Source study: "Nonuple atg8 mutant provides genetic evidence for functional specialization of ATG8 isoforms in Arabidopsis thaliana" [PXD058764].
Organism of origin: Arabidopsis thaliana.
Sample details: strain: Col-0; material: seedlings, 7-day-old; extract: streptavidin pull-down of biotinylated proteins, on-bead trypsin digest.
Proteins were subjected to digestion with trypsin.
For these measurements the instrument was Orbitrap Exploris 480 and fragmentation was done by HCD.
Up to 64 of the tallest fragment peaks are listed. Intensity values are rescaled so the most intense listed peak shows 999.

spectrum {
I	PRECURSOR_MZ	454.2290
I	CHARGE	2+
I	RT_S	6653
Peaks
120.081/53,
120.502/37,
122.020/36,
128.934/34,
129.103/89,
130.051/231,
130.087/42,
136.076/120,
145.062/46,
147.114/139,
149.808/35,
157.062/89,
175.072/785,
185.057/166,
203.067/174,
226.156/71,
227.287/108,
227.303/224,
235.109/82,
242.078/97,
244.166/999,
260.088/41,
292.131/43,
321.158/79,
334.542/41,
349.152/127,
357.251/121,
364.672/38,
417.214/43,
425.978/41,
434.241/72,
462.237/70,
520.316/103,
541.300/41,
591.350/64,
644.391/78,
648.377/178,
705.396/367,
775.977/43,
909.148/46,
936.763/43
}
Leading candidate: DSGGAYLPK - almost certain
Matched intensity: 72%
Bond coverage: 7 of 8
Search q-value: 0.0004
Precursor neutral mass: 906.443 Da
Ion assignments: 129.103 y1-18; 130.087 y1-17; 136.076 Imm-Y; 145.062 int. SG; 147.114 y1; 175.072 a2; 185.057 b2-18; 203.067 b2; 226.156 y2-18; 235.109 int. AY; 242.078 b3-18; 244.166 y2; 260.088 b3; 292.131 int. GAY; 349.152 int. GGAY; 357.251 y3; 520.316 y4; 591.350 y5; 648.377 y6; 705.396 y7